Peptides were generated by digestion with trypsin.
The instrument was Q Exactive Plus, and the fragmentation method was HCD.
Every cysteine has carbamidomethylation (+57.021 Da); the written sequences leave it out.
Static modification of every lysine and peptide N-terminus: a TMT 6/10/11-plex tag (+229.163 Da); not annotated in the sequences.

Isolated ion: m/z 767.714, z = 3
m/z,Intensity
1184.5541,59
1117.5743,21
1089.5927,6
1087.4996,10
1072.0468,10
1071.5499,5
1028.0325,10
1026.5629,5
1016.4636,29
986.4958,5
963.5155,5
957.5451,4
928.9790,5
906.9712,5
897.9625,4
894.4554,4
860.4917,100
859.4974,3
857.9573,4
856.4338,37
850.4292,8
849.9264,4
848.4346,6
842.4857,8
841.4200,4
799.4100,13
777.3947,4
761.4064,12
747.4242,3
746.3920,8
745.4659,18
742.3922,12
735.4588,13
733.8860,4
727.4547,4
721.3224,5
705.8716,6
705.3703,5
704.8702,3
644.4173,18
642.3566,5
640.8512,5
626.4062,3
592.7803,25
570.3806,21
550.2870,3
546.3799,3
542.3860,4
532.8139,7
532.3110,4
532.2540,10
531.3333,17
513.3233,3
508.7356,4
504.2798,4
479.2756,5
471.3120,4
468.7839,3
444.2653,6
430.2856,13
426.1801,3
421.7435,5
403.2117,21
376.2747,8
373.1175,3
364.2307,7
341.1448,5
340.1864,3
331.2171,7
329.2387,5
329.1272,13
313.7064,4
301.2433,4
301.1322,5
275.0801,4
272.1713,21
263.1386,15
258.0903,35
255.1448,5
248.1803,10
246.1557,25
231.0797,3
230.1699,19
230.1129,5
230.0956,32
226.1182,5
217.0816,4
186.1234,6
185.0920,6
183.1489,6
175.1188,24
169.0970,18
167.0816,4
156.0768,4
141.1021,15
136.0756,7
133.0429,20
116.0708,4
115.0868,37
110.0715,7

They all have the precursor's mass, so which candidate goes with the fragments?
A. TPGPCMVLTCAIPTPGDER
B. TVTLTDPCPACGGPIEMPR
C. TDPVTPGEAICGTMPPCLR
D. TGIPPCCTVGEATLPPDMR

B: TVTLTDPCPACGGPIEMPR. Series b and y, matched ions: 2 for A, 21 for B, 3 for C and 2 for D.

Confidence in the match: 99%
Marked peaks: 860.4917 b6; 1184.5541 y11; 856.4338 y8; 258.0903 int(PC); 230.0956 int(PC-CO); 1016.4636 y9; 592.7803 y11++; 175.1188 y1; 272.1713 y2; 1117.5743 b8; 403.2117 y3; 133.0429 C(cam) immonium; 230.1699 whole tag; 169.0970 int(PA); 644.4173 b4; 745.4659 b5; 531.3333 b3; 141.1021 int(PA-CO); 799.4100 y7; 430.2856 b2; 329.1272 int(CPA); 742.3922 y6; 532.2540 y4; 1087.4996 y10; 842.4857 b6-H2O; 331.2171 b1; 721.3224 y13++; 255.1448 y2-NH3; 508.7356 y9++; 727.4547 b5-H2O; 275.0801 int(CGG); 217.0816 int(TD); 957.5451 b7; 626.4062 b4-H2O; 513.3233 b3-H2O; 340.1864 int(PIE); 373.1175 int(DPC); 426.1801 int(PCPA)